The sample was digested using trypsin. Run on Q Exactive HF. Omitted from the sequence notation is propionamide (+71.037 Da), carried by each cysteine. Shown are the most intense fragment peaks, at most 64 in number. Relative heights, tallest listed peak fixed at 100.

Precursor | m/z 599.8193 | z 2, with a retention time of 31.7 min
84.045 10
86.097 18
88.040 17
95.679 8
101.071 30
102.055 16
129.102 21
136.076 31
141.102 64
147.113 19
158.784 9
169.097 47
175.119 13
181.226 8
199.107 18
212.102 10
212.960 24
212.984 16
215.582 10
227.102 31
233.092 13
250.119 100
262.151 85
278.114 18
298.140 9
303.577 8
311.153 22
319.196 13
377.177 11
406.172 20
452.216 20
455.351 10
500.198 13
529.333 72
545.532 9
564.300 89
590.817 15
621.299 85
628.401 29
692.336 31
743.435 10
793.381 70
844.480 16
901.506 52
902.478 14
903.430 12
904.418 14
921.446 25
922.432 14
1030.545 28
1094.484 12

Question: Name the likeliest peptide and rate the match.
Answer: APEGTDVPLTAK
Estimated probability: 99%

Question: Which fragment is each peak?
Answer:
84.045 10 Imm-E-H2O
86.097 18 Imm-L/I
88.040 17 Imm-D
95.679 8 ?
101.071 30 ?
102.055 16 Imm-E
129.102 21 y1-H2O
136.076 31 ?
141.102 64 a2
147.113 19 y1
158.784 9 ?
169.097 47 b2
175.119 13 ?
181.226 8 ?
199.107 18 ?
212.102 10 ?
212.960 24 ?
212.984 16 ?
215.582 10 ?
227.102 31 ?
233.092 13 ?
250.119 100 ?
262.151 85 ?
278.114 18 ?
298.140 9 b3
303.577 8 ?
311.153 22 ?
319.196 13 y3
377.177 11 ?
406.172 20 ?
452.216 20 ?
455.351 10 ?
500.198 13 PEGTD internal
529.333 72 y5
545.532 9 ?
564.300 89 y11^2
590.817 15 p-H2O^2
621.299 85 ?
628.401 29 y6
692.336 31 ?
743.435 10 y7
793.381 70 ?
844.480 16 y8
901.506 52 y9
902.478 14 ?
903.430 12 ?
904.418 14 ?
921.446 25 ?
922.432 14 ?
1030.545 28 y10
1094.484 12 ?
Looks chimeric with: NYQTAPFDSR (2+), giving y1 175.119, y2 262.151, b2 278.114, y3 377.177, b3 406.172, y5 621.299, y6 692.336, y7 793.381, y8 921.446